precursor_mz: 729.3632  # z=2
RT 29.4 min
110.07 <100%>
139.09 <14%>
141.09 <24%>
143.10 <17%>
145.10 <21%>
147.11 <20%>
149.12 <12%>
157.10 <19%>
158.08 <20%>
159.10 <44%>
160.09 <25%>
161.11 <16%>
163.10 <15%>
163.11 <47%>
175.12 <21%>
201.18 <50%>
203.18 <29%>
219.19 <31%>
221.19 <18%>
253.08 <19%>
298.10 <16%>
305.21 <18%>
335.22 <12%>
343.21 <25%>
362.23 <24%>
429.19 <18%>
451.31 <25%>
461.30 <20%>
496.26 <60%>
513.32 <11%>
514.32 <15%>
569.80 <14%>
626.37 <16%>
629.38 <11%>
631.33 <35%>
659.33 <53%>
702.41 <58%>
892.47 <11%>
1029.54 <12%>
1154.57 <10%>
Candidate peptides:
1. [+304.2054]-GVWTGSHHC[+57.0215]L - tentative, 40%
Ions assigned: H immonium at 110.07; tag ion at 305.21; b1+ at 362.23; y3+ at 429.19; b2+ at 461.30; b3-H2O+ at 629.38; b6+ at 892.47; b7+ at 1029.54

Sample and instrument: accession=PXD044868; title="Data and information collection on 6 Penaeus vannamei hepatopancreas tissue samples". The sample was obtained from Penaeus vannamei. Conditions of this sample: material: hepatopancreas; treatment: white spot syndrome virus infection; time: 12 h post infection. Enzymatic digestion was performed using trypsin. Measured on Q Exactive HF.